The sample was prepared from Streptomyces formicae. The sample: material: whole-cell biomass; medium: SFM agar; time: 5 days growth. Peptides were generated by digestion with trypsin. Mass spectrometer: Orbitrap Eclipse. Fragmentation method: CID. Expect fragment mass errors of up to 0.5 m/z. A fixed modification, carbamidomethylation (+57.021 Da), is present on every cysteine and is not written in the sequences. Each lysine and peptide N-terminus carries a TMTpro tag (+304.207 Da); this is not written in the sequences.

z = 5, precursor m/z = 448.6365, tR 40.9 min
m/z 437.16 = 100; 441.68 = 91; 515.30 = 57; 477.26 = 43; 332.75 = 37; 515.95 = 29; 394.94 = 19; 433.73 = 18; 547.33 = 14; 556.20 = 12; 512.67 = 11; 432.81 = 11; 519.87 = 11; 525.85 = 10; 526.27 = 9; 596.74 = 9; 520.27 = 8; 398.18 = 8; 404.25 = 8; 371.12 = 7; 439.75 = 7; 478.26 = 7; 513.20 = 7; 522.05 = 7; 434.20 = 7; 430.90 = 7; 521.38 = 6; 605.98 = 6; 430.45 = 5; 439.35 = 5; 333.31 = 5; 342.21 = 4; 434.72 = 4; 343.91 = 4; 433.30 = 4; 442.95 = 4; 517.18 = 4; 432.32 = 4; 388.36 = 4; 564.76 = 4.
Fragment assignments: y3^2 +GKR at 332.75 | y5^2 +SD at 433.73 | y6^2 +Y at 515.30 | b2 +GD at 477.26 | b6^2 at 512.67 | b7-H2O^2 at 547.33 | b2+i at 478.26
Best hit: GDCHLHSVYSDGKR - fairly high
Mods: only the fixed ones; Molecular formula: C83[13C]14H153N25[15N]4O29S; Error: +0.0 ppm; Explained intensity: 30%; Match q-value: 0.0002; Species: Streptomyces formicae; Stretches of unproven order: G1-D2, C3-H6, S7-V8, S10-D11, G12-R14